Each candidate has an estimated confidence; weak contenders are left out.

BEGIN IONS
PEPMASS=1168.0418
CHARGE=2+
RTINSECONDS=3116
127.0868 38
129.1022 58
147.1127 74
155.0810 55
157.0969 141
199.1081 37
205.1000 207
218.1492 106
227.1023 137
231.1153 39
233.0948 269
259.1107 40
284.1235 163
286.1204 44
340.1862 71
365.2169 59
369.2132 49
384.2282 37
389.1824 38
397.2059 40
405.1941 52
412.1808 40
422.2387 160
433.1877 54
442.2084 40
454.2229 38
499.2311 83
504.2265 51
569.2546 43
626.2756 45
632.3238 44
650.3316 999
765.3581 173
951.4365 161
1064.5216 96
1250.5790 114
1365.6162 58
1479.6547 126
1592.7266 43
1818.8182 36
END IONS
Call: TMVGAGPEINDGEIWDPMGFAK
ID confidence: 99%
Chemical formula: C103H155N25O33S2
Mass error: +1.3 ppm
Share of listed intensity explained: 93%
Backbone bonds with an ion: 15 of 21
Source protein: Uncharacterized protein (PCOR1329_LOCUS17712, A0ABN9R597)
Residues: 90-111
Order not shown by the fragments: T1-M2, V3-G4, A5-G6, P7-E8, G12-E13, P17-M18
Interpreted peaks:
  127.0868 int GP-CO
  129.1022 y1-H2O
  147.1127 y1
  155.0810 int GP
  157.0969 int VG
  199.1081 int PE-CO
  205.1000 a2
  218.1492 y2
  227.1023 int PE
  231.1153 int MV
  233.0948 b2
  284.1235 int GPE
  286.1204 int PMG
  340.1862 int PEI
  365.2169 y3
  389.1824 b4
  397.2059 int GPEI
  422.2387 y4
  433.1877 int PMGF
  442.2084 b5-H2O
  499.2311 b6-H2O
  504.2265 int PMGFA
  569.2546 int PEIND
  626.2756 int PEINDG
  650.3316 y6
  765.3581 y7
  951.4365 y8
  1064.5216 y9
  1250.5790 y11
  1365.6162 y12
  1479.6547 y13
  1592.7266 y14
  1818.8182 y16

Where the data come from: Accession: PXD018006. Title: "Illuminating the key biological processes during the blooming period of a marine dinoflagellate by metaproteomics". The sample was prepared from Prorocentrum donghaiense. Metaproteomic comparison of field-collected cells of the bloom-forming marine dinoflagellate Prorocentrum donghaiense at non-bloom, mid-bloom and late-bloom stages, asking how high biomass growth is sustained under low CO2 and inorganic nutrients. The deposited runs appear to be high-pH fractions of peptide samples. Recorded for this sample: material: cells (field phytoplankton); setting: coastal sea, dinoflagellate bloom area; extract: tryptic peptides, high-pH reversed-phase fraction. Protein cleavage by trypsin. The mass spectrometer used was Q Exactive HF, with HCD as the fragmentation method.